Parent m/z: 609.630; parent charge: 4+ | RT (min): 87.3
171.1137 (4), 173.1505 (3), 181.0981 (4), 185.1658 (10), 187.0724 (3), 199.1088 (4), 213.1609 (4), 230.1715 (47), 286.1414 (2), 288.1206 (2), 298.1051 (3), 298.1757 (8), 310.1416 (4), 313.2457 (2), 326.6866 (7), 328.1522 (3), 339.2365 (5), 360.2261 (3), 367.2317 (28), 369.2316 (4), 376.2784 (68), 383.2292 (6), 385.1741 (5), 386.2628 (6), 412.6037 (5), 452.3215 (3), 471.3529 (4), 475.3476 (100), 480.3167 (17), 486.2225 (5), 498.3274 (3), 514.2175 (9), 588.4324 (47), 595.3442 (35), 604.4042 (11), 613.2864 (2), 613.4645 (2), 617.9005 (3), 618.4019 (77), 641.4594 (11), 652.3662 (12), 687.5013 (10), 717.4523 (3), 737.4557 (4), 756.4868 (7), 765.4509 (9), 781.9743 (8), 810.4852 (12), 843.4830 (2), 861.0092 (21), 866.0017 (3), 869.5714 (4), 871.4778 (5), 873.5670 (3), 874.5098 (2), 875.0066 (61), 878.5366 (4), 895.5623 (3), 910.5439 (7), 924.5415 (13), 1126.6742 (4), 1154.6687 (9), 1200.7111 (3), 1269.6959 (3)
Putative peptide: [+229.1629]-HIN[+0.9840]GLLK[+229.1629]PTEGEVIVK[+229.1629]
Conf.: 99%
Alternatives: none in contention
Mods: a TMT 6/10/11-plex tag on the N-terminus, deamidation on N3, a TMT 6/10/11-plex tag on K7 and a TMT 6/10/11-plex tag on K16
Elemental formula: C103[13C]12H194N23[15N]3O30
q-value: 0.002
From protein: ABC transporter related (Dhaf_3888, B8FSB6)
Observed mass: 2434.491 Da
Stretches of unproven order: P8-T9
Explained peaks: 376.2784 y1+, 475.3476 y2+, 588.4324 y3+, 687.5013 y4+, 873.5670 y6+, 1200.7111 y9+, 367.2317 b1+, 480.3167 b2+, 595.3442 b3+, 298.1757 b3++, 652.3662 b4+, 326.6866 b4++, 765.4509 b5+, 383.2292 b5++, 878.5366 b6+, 618.4019 b7++, 412.6037 b7+++, 717.4523 b9++, 781.9743 b10++, 810.4852 b11++, 875.0066 b12++, 924.5415 b13++, 866.0017 b12-H2O++, 339.2365 a1+, 452.3215 a2+, 737.4557 a5+, 171.1137 GL internal, 181.0981 PT-H2O internal, 185.1658 VI-CO internal, 187.0724 EG internal, 199.1088 PT internal, 213.1609 VI internal, 286.1414 IN[+0.9840]G internal, 288.1206 TEG internal, 310.1416 PTE-H2O internal, 328.1522 PTE internal, 385.1741 PTEG internal, 471.3529 LK[+229.1629] internal, 514.2175 PTEGE internal, 613.2864 PTEGEV internal, 641.4594 GLLK[+229.1629] internal, 230.1715 intact tag

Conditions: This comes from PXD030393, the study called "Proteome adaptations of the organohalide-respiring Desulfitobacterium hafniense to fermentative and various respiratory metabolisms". The specimen is from Desulfitobacterium hafniense DCB-2. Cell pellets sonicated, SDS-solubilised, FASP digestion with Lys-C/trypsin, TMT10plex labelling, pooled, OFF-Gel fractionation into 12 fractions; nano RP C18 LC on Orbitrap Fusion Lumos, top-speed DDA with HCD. Sample details: strain: DCB-2; material: cells; extract: OFF-Gel peptide fraction; fraction: 05. Cleavage enzyme: trypsin. Peptides were fragmented with HCD and the spectra were recorded on Orbitrap Fusion Lumos.